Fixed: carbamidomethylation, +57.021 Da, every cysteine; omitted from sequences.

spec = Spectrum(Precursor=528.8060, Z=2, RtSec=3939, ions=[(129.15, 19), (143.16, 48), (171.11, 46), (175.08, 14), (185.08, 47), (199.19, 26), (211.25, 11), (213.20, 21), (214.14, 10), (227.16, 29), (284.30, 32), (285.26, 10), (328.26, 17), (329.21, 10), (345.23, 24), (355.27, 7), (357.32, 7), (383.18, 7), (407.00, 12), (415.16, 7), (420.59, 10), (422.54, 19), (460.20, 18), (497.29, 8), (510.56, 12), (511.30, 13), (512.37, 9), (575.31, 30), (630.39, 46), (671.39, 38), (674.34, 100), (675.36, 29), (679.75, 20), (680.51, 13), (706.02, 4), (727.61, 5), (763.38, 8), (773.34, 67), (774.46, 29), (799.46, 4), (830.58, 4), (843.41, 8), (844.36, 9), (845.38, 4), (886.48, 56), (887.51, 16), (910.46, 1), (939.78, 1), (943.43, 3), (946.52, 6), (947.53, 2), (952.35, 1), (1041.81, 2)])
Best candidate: AVLVVDDGIR
Conf.: 0.99
Chemical formula: C46H81N13O15
Calculated mass: 1055.5975 Da
Share of listed intensity explained: 54%
Order not shown by the fragments: A1-V2, G8-I9
Fragment annotation:
175.08 → y1
345.23 → y3
460.20 → y4
575.31 → y5
674.34 → y6
773.34 → y7
886.48 → y8
171.11 → b2
284.30 → b3
383.18 → b4
328.26 → y3-NH3
143.16 → a2
355.27 → a4
675.36 → y6 M+1
774.46 → y7 M+1
887.51 → y8 M+1

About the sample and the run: Biological source: Danio rerio. The sample: material: extracellular vesicles. The sample was digested using trypsin. The fragmentation method was HCD, and the measurements were made on LTQ Orbitrap. The fragment scans are low resolution (about ±0.5 m/z).